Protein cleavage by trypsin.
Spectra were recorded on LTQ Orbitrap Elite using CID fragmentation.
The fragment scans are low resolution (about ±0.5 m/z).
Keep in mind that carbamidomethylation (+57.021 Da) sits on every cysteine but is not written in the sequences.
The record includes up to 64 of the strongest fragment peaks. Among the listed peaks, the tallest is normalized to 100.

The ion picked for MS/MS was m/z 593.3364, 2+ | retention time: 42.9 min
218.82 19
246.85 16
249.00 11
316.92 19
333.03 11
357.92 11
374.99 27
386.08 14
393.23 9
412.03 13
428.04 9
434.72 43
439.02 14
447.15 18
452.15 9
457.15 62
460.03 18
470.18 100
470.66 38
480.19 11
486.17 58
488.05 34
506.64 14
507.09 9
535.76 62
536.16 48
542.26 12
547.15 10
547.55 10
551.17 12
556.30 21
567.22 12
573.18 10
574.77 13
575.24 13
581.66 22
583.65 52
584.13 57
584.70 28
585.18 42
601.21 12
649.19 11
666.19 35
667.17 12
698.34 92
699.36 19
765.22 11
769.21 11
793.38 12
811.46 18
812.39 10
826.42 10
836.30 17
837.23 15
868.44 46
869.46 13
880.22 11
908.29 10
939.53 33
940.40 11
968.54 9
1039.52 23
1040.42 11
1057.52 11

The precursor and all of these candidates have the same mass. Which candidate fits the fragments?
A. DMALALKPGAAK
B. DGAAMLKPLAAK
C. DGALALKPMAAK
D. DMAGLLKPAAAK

D fits best.

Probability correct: 99%
Explained peaks: 457.15 -> y5 | 698.34 -> y7 | 811.46 -> y8 | 868.44 -> y9 | 434.72 -> y9^2 | 939.53 -> y10 | 470.66 -> y10^2 | 535.76 -> y11^2 | 246.85 -> b2 | 374.99 -> b4 | 488.05 -> b5 | 601.21 -> b6 | 826.42 -> b8 | 968.54 -> b10 | 1039.52 -> b11 | 460.03 -> a5 | 573.18 -> a6 | 584.13 -> prec-18^2 | 699.36 -> y7+i | 812.39 -> y8+i | 869.46 -> y9+i | 940.40 -> y10+i | 1040.42 -> b11+i